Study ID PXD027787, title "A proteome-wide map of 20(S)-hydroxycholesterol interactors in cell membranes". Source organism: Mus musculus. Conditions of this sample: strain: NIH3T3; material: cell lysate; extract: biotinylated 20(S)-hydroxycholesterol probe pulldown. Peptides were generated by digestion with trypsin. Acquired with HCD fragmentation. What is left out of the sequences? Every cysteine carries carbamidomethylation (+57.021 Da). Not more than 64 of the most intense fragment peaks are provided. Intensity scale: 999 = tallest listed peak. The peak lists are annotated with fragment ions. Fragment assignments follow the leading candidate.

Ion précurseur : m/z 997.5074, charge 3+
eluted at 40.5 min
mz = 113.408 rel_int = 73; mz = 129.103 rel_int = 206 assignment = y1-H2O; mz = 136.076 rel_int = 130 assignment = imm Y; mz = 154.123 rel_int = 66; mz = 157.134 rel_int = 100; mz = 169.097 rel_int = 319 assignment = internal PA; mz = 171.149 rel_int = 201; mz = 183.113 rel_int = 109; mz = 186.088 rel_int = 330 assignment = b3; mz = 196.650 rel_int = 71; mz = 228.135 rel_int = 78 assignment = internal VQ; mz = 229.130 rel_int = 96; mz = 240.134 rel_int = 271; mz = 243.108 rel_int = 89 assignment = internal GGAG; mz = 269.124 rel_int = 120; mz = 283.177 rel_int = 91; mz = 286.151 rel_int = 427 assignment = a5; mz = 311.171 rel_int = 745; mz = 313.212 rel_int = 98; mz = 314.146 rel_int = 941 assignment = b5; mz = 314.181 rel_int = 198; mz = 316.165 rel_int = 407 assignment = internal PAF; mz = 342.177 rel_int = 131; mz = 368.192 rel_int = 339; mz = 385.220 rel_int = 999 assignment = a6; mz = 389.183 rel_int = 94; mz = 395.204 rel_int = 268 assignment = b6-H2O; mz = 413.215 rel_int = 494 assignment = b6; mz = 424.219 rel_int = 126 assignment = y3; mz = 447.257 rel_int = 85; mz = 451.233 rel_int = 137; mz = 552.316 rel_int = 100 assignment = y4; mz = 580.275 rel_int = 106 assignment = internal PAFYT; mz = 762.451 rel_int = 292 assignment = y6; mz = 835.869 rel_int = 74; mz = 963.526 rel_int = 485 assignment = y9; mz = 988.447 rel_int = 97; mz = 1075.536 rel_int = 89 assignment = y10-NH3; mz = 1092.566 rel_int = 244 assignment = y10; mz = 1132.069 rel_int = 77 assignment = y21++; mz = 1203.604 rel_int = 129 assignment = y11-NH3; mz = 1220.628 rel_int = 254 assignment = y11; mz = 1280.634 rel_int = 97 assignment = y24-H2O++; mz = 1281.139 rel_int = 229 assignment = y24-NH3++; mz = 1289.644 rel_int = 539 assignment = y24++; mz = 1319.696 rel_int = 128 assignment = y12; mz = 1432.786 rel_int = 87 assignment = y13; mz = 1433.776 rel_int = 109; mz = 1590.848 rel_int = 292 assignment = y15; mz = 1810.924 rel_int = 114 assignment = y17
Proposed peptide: AGGAGVPAFYTSTGYGTLVQEGGSPIKYNK
Confidence: very likely
Elemental formula: C135H204N34O43
Theoretical neutral mass: 2989.4822 Da
Cleavages seen: 14 of 29
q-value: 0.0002
Protein's organism: Mus musculus
Residues the ladder does not order: A1-G3, A4-G5, P7-F9, Y10-T13, G14-Y15, G16-T17, G22-S24, P25-I26, Y28-K30